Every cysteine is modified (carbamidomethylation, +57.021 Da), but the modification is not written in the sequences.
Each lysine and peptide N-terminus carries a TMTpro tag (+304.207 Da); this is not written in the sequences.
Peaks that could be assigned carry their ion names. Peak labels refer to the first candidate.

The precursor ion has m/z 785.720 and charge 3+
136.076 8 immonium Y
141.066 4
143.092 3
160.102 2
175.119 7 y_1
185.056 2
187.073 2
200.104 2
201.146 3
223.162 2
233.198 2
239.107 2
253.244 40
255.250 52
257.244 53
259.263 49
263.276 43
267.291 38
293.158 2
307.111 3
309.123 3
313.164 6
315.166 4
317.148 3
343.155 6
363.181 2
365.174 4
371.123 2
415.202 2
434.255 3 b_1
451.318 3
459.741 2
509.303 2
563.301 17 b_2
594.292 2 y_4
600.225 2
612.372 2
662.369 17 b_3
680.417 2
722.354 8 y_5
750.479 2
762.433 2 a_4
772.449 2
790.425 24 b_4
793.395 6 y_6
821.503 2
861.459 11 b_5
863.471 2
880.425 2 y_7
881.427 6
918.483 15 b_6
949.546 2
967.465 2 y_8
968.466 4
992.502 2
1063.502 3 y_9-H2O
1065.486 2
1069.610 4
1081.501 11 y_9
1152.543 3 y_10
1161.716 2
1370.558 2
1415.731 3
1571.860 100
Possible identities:
1) EEVQAGVDAANSSAQQYQR: 99%
Formula: C91[13C]7H156N28[15N]2O37 | Matched intensity: 23% | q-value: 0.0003 | Precursor neutral mass: 2354.138 Da | Order taken from the database: V7-A9, Q16-Q18

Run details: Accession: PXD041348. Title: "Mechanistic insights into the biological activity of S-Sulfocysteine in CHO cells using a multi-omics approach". Derived from Cricetulus griseus. Sample details: run type: fraction series; strain: CHO-K1 GS; material: cells; extract: tryptic peptides, high pH reversed-phase fraction; fraction: fraction 1. The enzyme used for digestion was trypsin. The instrument in this experiment was timsTOF Pro.